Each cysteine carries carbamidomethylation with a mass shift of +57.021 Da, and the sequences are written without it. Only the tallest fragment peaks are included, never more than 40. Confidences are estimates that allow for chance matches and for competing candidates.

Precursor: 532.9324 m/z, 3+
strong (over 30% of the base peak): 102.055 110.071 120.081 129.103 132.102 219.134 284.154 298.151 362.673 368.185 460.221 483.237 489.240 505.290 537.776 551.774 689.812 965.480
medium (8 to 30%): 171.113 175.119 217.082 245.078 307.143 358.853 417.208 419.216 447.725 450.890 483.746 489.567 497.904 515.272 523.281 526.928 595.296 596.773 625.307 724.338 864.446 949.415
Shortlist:
1) ARETHELGAHFESL (almost certain, 99%)
Mods: none; Formula: C69H105N21O23; Calculated mass: 1595.7692 Da; Error: +3.8 ppm; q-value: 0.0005; Residues whose order the peaks leave open: A1-H5
Ions assigned: 102.055 [imm(E)], 110.071 [imm(H)], 120.081 [imm(F)], 132.102 [y1], 171.113 [internal-LG], 217.082 [internal-ES], 219.134 [y2], 298.151 [b5++], 362.673 [b6++], 419.216 [b7++], 447.725 [b8++], 526.928 [precursor-H2O+++], 551.774 [b10++], 595.296 [b5], 625.307 [b11++], 724.338 [b6], 965.480 [b9]

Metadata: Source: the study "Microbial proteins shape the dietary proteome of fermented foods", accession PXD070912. Conditions of this sample: material: tempeh; extract: SDS lysate, S-Trap tryptic peptides. Enzyme used for proteolysis: trypsin. Spectra were recorded on Orbitrap Exploris 480 using HCD fragmentation.